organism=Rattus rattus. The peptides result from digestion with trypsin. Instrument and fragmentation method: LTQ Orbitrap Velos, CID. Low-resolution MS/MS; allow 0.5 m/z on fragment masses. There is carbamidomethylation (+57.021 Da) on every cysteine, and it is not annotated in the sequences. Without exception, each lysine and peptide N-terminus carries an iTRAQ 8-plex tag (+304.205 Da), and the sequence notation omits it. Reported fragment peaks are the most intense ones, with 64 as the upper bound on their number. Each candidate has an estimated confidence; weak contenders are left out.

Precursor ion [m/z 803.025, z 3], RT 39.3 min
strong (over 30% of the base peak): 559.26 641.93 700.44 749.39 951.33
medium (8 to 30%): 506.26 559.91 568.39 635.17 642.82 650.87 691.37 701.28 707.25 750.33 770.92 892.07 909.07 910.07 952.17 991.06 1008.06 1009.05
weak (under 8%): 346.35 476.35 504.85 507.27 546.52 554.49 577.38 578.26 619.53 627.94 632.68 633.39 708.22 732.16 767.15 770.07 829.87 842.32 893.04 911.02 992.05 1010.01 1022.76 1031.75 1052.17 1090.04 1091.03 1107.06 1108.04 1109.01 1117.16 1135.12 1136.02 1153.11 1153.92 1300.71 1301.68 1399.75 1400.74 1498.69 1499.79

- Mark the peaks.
  y8^2+ = 504.85, y4 = 506.26, y4 iso1 = 507.27, y9^2+ = 554.49, b3 = 578.26, y10^2+ = 627.94, y5 = 635.17, b9-H2O^2+ = 641.93, b9^2+ = 650.87, b10-H2O^2+ = 691.37, b10^2+ = 700.44, b4 = 707.25, b4 iso1 = 708.22, y6-NH3 = 732.16, y6 = 749.39, b12^2+ = 829.87, y7 = 909.07, y7 iso1 = 910.07, b6 or b14^2+ = 951.33, y8 or y17^2+ = 1008.06, b17-H2O^2+ = 1108.04, b17^2+ = 1117.16, b9 = 1300.71, b9 iso1 = 1301.68, b10 = 1399.75, b10 iso1 = 1400.74, b11 = 1498.69, b11 iso1 = 1499.79

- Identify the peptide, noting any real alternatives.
  SADEPM[+15.9949]TTFVVCNECGNR, probability 0.99